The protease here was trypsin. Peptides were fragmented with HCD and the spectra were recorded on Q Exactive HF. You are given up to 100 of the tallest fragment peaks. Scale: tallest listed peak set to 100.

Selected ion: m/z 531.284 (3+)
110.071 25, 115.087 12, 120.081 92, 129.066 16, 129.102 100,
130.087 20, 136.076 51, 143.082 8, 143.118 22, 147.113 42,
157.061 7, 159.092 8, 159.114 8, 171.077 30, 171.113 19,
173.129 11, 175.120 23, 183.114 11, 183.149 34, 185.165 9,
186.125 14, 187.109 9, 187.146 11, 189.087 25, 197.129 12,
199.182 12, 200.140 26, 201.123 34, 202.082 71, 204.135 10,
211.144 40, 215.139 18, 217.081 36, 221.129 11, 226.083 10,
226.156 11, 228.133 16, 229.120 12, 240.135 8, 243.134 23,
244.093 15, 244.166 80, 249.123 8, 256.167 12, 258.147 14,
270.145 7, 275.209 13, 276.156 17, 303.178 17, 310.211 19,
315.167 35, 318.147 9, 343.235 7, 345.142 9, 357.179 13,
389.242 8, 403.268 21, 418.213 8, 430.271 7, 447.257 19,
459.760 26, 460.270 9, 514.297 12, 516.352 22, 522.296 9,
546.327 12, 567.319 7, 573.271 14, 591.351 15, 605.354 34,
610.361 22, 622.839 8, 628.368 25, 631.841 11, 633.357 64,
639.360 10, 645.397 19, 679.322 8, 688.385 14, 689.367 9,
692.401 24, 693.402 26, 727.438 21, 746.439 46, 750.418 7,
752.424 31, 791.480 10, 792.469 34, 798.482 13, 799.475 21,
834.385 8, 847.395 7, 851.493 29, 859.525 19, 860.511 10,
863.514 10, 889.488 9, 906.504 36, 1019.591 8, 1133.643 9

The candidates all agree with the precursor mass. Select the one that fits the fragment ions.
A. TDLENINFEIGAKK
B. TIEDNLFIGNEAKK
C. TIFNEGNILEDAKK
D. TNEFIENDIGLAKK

Answer: A
Match counts for b and y ions: 13 for A, 8 for B, 4 for C and 4 for D.

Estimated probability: 0.99
Marked peaks: 120.081 is imm F, 129.102 is y1-H2O, 130.087 is y1-NH3, 147.113 is y1, 189.087 is a2, 217.081 is b2, 275.209 is y2, 357.179 is LEN internal, 403.268 is y4, 516.352 is y5, 567.319 is y10++, 622.839 is y11-H2O++, 628.368 is y6-NH3, 631.841 is y11++, 645.397 is y6, 688.385 is y12++, 792.469 is y7, 889.488 is y8-NH3, 906.504 is y8, 1019.591 is y9, 1133.643 is y10
Probably co-isolated: KLTPTSVAVTFSIPK, 3+, precursor 530.32. Ions: 244.166 is y2, 343.235 is b3, 591.351 is y5, 692.401 is y6, 727.438 is b7